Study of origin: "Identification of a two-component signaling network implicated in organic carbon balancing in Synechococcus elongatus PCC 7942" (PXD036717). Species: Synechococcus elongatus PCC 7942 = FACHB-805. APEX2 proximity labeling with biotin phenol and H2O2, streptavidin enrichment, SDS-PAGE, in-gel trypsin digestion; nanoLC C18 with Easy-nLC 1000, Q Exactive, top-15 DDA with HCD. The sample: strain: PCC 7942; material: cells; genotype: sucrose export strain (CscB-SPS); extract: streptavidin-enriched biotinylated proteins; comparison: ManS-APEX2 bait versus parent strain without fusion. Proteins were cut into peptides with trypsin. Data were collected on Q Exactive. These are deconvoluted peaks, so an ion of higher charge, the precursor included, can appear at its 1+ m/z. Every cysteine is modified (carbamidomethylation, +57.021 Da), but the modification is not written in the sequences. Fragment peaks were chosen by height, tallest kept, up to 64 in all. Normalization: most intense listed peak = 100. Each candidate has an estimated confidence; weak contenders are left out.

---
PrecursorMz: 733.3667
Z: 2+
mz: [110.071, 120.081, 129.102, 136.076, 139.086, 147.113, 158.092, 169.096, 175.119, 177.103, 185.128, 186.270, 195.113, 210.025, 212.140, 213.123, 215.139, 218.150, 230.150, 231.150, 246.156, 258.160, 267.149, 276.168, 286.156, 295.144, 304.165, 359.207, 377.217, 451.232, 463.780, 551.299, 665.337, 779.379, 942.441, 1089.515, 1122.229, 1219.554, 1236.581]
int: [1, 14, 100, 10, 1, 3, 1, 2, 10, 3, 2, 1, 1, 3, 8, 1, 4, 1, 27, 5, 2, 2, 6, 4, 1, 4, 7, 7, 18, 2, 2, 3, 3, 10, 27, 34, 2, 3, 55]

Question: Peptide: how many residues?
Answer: Residue count: 11.

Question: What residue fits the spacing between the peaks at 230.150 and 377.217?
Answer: Here the gap is 147.067, a match for phenylalanine (F) with its residue mass of 147.068.

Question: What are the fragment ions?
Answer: 175.119 y1 | 276.168 y2 | 551.299 y4 | 665.337 y5 | 779.379 y6 | 942.441 y7 | 1089.515 y8 | 1236.581 y9 | 230.150 b2 | 377.217 b3 | 158.092 y1-17 | 258.160 y2-18 | 1219.554 y9-17 | 212.140 b2-18 | 213.123 b2-17 | 359.207 b3-18 | 267.149 FF-28 internal | 295.144 FF internal | 120.081 imm F | 136.076 imm Y

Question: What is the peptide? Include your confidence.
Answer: TKFFYNNFQTR
Estimated confidence: 99%

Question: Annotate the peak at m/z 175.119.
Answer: The annotation at m/z 175.119 is y1, which stands for the last residue (R), charge 1+.

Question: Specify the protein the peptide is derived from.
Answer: Phycobilisome rod linker polypeptide (Synpcc7942_1050, Q31PD9), residues 84 to 94 (shared; other genes: 1).

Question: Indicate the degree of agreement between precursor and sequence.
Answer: The theoretical value, m/z 733.3648, yields a relative error of +2.6 ppm.

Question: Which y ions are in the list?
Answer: y1, y2, y4, y5, y6, y7, y8 and y9.